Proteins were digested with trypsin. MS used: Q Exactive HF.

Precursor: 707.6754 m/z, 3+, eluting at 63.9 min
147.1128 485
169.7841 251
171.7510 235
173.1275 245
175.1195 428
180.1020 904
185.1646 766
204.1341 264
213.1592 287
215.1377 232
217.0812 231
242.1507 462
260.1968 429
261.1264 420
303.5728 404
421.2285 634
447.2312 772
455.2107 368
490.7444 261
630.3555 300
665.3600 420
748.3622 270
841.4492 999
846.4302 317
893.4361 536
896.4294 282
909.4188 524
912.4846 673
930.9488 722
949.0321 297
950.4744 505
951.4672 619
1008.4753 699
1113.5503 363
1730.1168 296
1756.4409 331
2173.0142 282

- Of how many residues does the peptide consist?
  Number of residues: 17.

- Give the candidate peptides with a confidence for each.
  1) LM(ox)FDRTEVYGPMQNYLK [99%]

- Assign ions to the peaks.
  - y1 +K, 147.11
- y2 +L, 260.20
- y5 +QNY, 665.36
- y7^2 +PM, 447.23
- y8 +G, 950.47
- y9 +Y, 1113.55
- y15^2, 930.95
- b2 +LM(ox), 261.13
- b7, 909.42
- b7^2, 455.21
- b8 +V, 1008.48

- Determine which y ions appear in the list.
  y1, y2, y5, y7, y8, y9 and y15.

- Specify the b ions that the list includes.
  b2, b7 and b8.

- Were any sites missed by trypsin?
  1 in total, after R5.

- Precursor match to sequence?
  Compared with the calculated m/z (707.6763), the error amounts to -1.3 ppm.